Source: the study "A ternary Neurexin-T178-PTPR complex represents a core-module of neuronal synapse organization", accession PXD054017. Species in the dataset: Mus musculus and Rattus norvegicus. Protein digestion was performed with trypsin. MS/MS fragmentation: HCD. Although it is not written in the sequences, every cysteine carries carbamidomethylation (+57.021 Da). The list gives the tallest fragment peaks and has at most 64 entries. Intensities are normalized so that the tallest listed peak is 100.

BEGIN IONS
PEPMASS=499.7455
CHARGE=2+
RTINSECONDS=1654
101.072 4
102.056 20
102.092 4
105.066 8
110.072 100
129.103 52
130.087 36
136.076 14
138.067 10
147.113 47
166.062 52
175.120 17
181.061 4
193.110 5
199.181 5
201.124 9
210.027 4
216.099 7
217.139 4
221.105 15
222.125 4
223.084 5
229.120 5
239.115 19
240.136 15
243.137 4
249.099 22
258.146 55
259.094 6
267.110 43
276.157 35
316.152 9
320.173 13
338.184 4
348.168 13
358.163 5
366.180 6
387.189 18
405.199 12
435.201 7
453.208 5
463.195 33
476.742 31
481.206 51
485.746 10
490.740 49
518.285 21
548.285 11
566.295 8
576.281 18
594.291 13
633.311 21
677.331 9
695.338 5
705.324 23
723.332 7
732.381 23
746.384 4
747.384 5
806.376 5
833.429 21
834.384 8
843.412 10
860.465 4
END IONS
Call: (+27.99)-HTVDIEEK, probability 90%
Modifications: formylation on the N-terminus | Elemental formula: C42H67N11O17 | Calculated monoisotopic mass: 997.4716 Da | Error: +4.8 ppm | Explained intensity: 79% | Bonds covered: 7 of 7 | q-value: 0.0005 | Observed mass: 997.476 Da
Peaks accounted for:
110.07	Imm-H
258.15	y_2-H2O
129.10	y_1-H2O
166.06	b_1
481.21	b_4
490.74	parent-H2O^2
147.11	y_1
267.11	b_2
130.09	y_1-NH3
276.16	y_2
463.20	b_4-H2O
705.32	b_6-H2O
732.38	y_6
249.10	b_2-H2O
633.31	y_5
518.29	y_4
833.43	y_7
102.06	Imm-E
239.12	a_2
387.19	y_3-H2O
576.28	b_5-H2O
594.29	b_5
348.17	b_3-H2O
405.20	y_3
138.07	a_1
316.15	internal-TVD
201.12	internal-TV
566.30	a_5
723.33	b_6
366.18	b_3
259.09	internal-EE
229.12	internal-DI
453.21	a_4
695.34	a_6
358.16	internal-DIE
243.14	internal-IE
338.18	a_3